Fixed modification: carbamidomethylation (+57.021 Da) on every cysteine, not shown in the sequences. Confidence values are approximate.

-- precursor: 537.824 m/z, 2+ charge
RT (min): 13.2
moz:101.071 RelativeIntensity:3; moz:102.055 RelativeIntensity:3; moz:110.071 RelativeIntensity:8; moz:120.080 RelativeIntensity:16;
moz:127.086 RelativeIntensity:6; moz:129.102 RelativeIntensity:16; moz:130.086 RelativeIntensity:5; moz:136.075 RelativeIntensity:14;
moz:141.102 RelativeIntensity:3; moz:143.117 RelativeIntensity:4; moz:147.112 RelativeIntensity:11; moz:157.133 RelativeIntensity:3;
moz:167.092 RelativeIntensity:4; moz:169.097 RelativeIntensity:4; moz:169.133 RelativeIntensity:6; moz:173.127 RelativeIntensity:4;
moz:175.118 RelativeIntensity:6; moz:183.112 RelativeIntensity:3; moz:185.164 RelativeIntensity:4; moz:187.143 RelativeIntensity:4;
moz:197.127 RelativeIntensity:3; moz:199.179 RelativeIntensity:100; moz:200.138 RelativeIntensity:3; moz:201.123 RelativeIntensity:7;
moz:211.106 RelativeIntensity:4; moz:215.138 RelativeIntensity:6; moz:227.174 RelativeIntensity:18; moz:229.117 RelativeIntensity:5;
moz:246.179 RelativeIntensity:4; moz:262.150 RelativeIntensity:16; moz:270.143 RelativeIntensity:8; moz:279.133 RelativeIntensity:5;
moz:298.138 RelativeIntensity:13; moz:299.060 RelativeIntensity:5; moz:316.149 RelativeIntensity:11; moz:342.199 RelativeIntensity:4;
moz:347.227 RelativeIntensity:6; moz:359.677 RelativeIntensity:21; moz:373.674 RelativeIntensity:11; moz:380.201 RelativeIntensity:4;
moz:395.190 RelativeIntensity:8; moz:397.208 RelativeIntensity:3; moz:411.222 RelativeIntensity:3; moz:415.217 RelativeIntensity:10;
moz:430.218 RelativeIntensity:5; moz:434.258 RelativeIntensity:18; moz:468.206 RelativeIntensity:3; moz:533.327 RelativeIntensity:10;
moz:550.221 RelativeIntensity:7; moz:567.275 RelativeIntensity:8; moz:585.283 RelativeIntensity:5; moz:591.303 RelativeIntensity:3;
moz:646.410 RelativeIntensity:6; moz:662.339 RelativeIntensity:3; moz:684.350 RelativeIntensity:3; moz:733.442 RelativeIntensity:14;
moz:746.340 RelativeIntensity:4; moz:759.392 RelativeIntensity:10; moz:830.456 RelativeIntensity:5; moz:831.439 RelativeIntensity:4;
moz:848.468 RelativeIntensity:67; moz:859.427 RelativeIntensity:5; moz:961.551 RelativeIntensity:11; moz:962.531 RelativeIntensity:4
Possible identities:
1. LIDSLVSTVK (prob. 99%)
Theoretical neutral mass: 1073.6332 Da | Share of listed intensity explained: 59% | Bond coverage: 9 of 9 | Precursor neutral mass: 1073.633 Da
Ion assignments: 199.179 = a2; 848.468 = y8; 227.174 = b2; 434.258 = y4; 129.102 = y1-H2O; 733.442 = y7; 298.138 = int(IDS-H2O); 147.112 = y1; 316.149 = int(IDS); 961.551 = y9; 533.327 = y5; 415.217 = int(DSLV); 201.123 = int(SL); 347.227 = y3; 646.410 = y6; 229.117 = int(ID); 130.086 = y1-NH3; 830.456 = y8-H2O; 173.127 = int(SL-CO); 342.199 = b3; 831.439 = y8-NH3; 246.179 = y2; 411.222 = b4-H2O; 183.112 = int(SL-H2O)

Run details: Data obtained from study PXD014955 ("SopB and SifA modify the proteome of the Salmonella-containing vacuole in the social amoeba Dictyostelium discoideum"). Species listed for the study: Dictyostelium discoideum and Salmonella enterica subsp. enterica serovar Typhimurium str. 14028S. The study asks how the Salmonella Typhimurium effectors SopB and SifA remodel the Salmonella-containing vacuole in the amoeba Dictyostelium discoideum. Fractions enriched in the vacuoles were isolated from amoebae infected with wild-type, sopB or sifA bacteria and analysed by gel-fractionated shotgun proteomics. Sample conditions: fraction: gel slice 6. Protease: trypsin. Run on Q Exactive, fragmented with HCD.